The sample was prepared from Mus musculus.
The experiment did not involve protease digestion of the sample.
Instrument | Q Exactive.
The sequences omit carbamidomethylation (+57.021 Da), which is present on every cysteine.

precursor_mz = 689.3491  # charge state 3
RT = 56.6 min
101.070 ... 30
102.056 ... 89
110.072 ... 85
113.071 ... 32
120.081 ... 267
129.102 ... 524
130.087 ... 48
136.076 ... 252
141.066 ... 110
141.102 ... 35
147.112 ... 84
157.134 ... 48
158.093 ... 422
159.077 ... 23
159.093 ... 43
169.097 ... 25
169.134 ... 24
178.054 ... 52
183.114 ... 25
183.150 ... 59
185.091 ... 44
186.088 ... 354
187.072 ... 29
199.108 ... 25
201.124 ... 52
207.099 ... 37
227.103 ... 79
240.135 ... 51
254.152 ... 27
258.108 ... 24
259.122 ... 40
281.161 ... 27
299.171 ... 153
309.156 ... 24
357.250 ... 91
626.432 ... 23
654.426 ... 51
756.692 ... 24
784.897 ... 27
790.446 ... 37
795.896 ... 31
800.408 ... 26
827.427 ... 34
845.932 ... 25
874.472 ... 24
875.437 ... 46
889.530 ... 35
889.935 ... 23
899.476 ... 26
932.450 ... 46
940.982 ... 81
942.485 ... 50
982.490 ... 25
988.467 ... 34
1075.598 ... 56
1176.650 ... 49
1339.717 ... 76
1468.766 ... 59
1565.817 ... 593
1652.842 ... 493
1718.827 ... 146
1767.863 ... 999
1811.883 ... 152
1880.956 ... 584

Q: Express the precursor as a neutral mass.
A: Subtract 1.00728 from the m/z and multiply the result by 3: 2065.025 Da.

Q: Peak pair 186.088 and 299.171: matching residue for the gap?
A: The residue matching the gap of 113.083 is leucine or isoleucine (L/I), residue mass 113.084.

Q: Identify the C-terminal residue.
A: K (lysine).

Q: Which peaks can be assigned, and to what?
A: {"y(1)": 147.11, "y(3)": 357.25, "y(6)": 790.45, "y(7)": 889.53, "y(8)": 1075.60, "y(9)": 1176.65, "y(10)": 1339.72, "y(11)": 1468.77, "y(12)": 1565.82, "y(13)": 1652.84, "y(14)": 1767.86, "y(15)": 1880.96, "y(15)++": 940.98, "b(2)": 186.09, "b(3)": 299.17, "y(1)-H2O": 129.10, "y(1)-NH3": 130.09, "y(14)-H2O++": 875.44, "b(3)-H2O": 281.16, "a(2)": 158.09, "int(SP)": 185.09, "int(PE-CO)": 199.11, "int(PE)": 227.10, "immonium E": 102.06, "immonium Y": 136.08, "immonium W": 159.09}

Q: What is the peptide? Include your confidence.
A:
#1 NAIDSPEYTWVRYNPLK, 0.99

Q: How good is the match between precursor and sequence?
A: The error is -0.7 ppm, given a calculated m/z of 689.3496.